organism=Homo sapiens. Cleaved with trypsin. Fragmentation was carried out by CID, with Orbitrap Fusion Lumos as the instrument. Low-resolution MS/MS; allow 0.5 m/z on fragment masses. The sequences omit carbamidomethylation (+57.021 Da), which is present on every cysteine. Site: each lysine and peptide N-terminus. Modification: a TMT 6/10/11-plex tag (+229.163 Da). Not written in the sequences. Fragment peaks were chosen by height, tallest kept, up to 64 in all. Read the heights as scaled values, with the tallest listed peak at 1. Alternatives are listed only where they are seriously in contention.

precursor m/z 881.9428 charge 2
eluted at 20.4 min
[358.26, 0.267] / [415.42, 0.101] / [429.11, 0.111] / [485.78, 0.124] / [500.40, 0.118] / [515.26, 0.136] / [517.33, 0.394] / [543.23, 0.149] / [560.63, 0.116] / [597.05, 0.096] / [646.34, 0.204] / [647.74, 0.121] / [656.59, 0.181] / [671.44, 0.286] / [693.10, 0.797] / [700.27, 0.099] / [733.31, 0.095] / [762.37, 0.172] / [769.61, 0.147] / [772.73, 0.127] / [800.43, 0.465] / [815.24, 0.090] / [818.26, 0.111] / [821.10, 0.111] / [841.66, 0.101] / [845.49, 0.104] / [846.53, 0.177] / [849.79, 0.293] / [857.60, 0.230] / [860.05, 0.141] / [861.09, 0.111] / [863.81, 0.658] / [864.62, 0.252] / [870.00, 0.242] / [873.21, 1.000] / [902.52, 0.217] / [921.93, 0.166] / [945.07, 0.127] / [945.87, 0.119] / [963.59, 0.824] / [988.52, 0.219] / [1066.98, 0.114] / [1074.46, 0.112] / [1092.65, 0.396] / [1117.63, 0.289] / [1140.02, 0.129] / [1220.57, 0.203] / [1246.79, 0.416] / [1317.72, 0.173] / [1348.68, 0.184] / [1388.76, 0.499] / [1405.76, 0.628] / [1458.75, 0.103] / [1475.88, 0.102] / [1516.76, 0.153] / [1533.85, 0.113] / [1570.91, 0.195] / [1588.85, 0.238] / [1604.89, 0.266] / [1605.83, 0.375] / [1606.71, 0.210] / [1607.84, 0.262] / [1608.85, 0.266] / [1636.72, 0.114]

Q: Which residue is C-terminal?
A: Arginine, written R.

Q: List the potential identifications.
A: QGQQESTEEAASLR
ID confidence: near certain

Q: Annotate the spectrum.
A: 358.26 b1 or y3-NH3; 415.42 b2; 500.40 y5-NH3; 517.33 y5; 646.34 y6; 671.44 b4; 800.43 b5; 873.21 precursor-H2O(2+); 963.59 y9; 988.52 b7; 1092.65 y10; 1117.63 b8; 1220.57 y11; 1246.79 b9; 1317.72 b10; 1348.68 y12; 1388.76 b11; 1405.76 y13; 1458.75 b12-NH3; 1475.88 b12; 1570.91 b13-H2O; 1588.85 b13

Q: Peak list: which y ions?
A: y5, y6, y9, y10, y11, y12 and y13.

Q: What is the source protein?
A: Coiled-coil alpha-helical rod protein 1 (CCHCR1, Q8TD31), residues 574 to 587.